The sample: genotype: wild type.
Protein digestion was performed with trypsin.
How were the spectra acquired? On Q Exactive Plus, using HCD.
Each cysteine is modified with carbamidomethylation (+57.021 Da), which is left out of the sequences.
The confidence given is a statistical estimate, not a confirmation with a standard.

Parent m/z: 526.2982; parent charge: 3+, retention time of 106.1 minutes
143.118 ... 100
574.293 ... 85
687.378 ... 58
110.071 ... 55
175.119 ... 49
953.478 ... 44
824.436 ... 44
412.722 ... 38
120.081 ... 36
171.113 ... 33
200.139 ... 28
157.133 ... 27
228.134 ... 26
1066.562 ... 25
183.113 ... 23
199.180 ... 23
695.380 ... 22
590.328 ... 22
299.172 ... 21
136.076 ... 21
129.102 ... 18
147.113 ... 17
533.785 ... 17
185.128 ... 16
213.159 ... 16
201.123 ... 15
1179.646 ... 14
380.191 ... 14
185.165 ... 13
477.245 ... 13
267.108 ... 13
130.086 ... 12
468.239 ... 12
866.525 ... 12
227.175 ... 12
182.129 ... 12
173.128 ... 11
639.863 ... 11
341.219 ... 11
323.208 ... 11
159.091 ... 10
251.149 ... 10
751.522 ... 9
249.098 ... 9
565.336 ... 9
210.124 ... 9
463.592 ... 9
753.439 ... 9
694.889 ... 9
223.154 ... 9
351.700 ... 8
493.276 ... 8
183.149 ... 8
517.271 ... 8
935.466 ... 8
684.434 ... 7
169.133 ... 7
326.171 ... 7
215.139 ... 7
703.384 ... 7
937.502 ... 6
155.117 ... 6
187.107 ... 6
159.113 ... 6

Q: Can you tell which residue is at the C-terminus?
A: Residue: arginine (R).

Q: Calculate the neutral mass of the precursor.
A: 1575.873 Da. Working: subtract the proton mass 1.00728 from the m/z, then multiply by 3.

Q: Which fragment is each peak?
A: 175.119 = y(1) +R, 517.271 = y(4) +NLD, 574.293 = y(5) +G, 687.378 = y(6) +I, 824.436 = y(7) +H, 412.722 = y(7)(2+), 953.478 = y(8) +E, 477.245 = y(8)(2+), 1066.562 = y(9) +I, 533.785 = y(9)(2+), 1179.646 = y(10) +L, 590.328 = y(10)(2+), 639.863 = y(11)(2+) +V, 171.113 = b(2) +AV, 299.172 = b(3) +Q, 935.466 = y(8)-H2O, 468.239 = y(8)-H2O(2+), 694.889 = y(12)-H2O(2+), 695.380 = y(12)-NH3(2+), 143.118 = a(2), 185.165 = int VL-CO, 199.180 = int LI-CO, 200.139 = int VQ-CO, 213.159 = int VL, 223.154 = int HI-CO, 227.175 = int LI, 228.134 = int VQ, 249.098 = int EH-H2O, 251.149 = int HI, 267.108 = int EH, 341.219 = int QVL, 380.191 = int IEH, 493.276 = int LIEH, 110.071 = imm H

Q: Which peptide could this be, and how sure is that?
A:
1) AVQVLIEHIGNLDR (99%)

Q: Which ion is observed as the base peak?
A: m/z 143.118 is a(2): the first 2 residues (AV), charge 1+, minus CO.

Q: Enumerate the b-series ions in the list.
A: b2 and b3.

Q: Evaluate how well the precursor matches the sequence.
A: A theoretical m/z of 526.2984 puts the error at -0.3 ppm.